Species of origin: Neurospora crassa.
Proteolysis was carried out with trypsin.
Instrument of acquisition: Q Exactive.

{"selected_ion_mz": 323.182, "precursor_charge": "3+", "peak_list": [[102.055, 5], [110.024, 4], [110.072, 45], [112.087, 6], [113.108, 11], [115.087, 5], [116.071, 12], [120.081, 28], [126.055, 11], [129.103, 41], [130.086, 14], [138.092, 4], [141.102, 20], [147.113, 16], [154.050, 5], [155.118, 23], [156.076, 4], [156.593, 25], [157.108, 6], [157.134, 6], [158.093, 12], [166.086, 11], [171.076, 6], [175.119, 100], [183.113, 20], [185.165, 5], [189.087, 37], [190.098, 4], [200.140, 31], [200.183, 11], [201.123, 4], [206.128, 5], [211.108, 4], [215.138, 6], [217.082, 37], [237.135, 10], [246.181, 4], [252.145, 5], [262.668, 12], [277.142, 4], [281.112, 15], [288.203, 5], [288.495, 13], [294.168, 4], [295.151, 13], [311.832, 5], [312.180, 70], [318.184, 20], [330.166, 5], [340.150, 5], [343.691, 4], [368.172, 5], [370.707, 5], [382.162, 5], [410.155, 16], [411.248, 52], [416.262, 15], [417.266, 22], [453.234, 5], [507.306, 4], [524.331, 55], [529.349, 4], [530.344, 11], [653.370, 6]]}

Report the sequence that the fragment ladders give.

The precursor's neutral mass is 966.524 Da, given m/z 323.182 and charge 3+.

The y ions, taken from the C-terminus, build up from water plus a proton (19.018):
y1 175.119: +156.101 = R
y2 312.180: +137.061 = H
y3 411.248: +99.068 = V
y4 524.331: +113.083 = L/I
y5 653.370: +129.039 = E
The last y ion falls 314.16 short of MH+, which corresponds to a gap that could be K + W

From these steps alone: <314.16>ELVHR. Any L could be I.

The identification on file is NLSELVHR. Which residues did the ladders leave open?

314.16 = NLS (calculated 314.159)
The whole peptide comes to 966.525 Da, against 966.524 measured.

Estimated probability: 0.99
Marked peaks: 175.12 [y1]; 312.18 [y2]; 156.59 [y2(2+)]; 411.25 [y3]; 206.13 [y3(2+)]; 524.33 [y4]; 262.67 [y4(2+)]; 653.37 [y5]; 370.71 [y6(2+)]; 157.11 [y1-H2O]; 158.09 [y1-NH3]; 294.17 [y2-H2O]; 295.15 [y2-NH3]; 507.31 [y4-NH3]; 318.18 [y5-H2O(2+)]; 211.11 [b2-NH3]; 200.14 [a2]; 183.11 [int LS-H2O]; 189.09 [int SE-CO]; 201.12 [int LS]; 217.08 [int SE]; 237.14 [int VH]; 330.17 [int LSE]; 102.06 [immonium E]; 110.07 [immonium H]; 112.09 [immonium R-NH3]